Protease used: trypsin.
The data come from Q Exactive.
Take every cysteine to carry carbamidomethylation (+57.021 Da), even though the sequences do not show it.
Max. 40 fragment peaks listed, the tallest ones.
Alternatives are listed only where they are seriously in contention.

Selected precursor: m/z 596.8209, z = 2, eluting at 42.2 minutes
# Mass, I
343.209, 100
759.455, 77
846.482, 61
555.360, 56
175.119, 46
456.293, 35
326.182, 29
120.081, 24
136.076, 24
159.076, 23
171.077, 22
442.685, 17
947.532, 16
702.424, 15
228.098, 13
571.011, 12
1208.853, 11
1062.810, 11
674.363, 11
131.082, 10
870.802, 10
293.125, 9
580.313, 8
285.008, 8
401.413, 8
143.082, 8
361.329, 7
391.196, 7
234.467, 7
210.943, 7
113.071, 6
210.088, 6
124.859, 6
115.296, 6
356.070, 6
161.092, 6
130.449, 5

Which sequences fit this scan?
ASSTSGFVIPAR
Estimated confidence: confident, 99%

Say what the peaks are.
120.08 F immonium, 131.08 a2, 159.08 b2, 175.12 y1, 228.10 b3-H2O, 326.18 y3-NH3, 343.21 y3, 391.20 int. SGFV, 456.29 y4, 555.36 y5, 702.42 y6, 759.46 y7, 846.48 y8, 947.53 y9

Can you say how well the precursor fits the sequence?
The m/z calculates to 596.8197, so the error is +2.1 ppm.